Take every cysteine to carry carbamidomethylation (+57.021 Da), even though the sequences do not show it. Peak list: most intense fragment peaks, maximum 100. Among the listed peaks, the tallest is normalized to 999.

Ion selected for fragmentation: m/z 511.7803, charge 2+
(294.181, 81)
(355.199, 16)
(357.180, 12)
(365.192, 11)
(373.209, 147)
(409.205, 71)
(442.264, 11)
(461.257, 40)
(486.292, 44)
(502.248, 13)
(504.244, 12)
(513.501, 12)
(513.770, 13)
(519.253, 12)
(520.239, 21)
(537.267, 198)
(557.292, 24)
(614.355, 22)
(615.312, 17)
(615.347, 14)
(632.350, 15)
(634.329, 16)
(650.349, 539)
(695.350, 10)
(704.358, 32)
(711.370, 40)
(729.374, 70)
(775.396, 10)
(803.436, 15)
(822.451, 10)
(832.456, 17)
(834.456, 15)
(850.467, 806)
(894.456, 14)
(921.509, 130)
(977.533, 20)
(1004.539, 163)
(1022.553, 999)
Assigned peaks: 1022.55 [precursor]; 850.47 [y6]; 650.35 [y5]; 537.27 [y4]; 373.21 [b3]; 921.51 [y7]; 294.18 [y2]; 409.21 [y3]; 729.37 [b6]; 486.29 [b4]; 461.26 [y7++]; 711.37 [b6-H2O]; 557.29 [int(K(lac)LQD)]; 614.36 [b5]; 520.24 [y4-NH3]; 832.46 [y6-H2O]; 355.20 [b3-H2O]; 632.35 [y5-H2O]; 504.24 [int(LQDF)]; 519.25 [y4-H2O]; 365.19 [b6++]; 442.26 [int(K(lac)LQ)]
First choice: TAK(lac)LQDFK (90%)
Molecular formula: C46H75N11O15 | Intensity explained: 90% | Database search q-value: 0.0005 | Measured neutral mass: 1021.546 Da

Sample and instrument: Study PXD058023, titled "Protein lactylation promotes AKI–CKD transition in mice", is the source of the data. The sample material stems from Mus musculus. Experimental condition: material: kidney. Digestion was done with trypsin. Run on timsTOF Pro. The peak lists were processed by MaxQuant, which moves fragments of known charge to their 1+ m/z.